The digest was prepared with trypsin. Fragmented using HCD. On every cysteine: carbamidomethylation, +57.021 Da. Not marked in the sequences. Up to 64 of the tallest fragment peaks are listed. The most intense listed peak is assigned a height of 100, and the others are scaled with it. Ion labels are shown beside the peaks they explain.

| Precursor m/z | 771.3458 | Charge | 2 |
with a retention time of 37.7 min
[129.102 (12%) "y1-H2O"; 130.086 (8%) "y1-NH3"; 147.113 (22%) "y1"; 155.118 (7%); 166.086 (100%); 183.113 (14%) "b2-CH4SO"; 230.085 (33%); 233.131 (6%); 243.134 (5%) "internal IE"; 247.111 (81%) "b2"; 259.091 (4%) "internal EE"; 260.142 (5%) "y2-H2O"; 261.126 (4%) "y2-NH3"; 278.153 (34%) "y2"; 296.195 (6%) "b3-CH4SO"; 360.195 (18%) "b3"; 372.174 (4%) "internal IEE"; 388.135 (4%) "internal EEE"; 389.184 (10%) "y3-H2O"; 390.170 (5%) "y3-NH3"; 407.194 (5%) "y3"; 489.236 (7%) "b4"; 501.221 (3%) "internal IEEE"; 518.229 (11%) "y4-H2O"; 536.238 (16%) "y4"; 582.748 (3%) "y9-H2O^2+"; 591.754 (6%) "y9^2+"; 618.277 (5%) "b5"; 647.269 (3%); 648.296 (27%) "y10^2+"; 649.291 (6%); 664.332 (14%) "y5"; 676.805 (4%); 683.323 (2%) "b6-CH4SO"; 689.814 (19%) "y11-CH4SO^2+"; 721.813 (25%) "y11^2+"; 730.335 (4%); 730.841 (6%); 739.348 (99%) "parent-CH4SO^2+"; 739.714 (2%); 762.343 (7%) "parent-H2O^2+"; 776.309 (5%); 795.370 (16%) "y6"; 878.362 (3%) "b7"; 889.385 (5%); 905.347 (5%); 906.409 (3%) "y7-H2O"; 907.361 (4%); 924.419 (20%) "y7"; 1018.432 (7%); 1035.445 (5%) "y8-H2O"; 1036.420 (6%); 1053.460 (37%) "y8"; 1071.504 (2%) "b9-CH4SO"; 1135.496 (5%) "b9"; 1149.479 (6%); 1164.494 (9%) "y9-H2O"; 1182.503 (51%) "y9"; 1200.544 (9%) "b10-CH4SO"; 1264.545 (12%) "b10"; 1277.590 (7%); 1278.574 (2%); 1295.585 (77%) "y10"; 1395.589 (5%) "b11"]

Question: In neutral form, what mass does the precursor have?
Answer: The m/z less the proton mass (1.00728), all multiplied by 2, is 1540.677 Da.

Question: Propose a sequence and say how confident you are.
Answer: VM[+15.9949]IEEEMKEEMK (prob. 99%)

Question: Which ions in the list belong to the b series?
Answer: b2, b3, b4, b5, b7, b9, b10 and b11.

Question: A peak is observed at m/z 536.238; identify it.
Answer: m/z 536.238, ion y4, the last 4 residues (EEMK), charge 1+.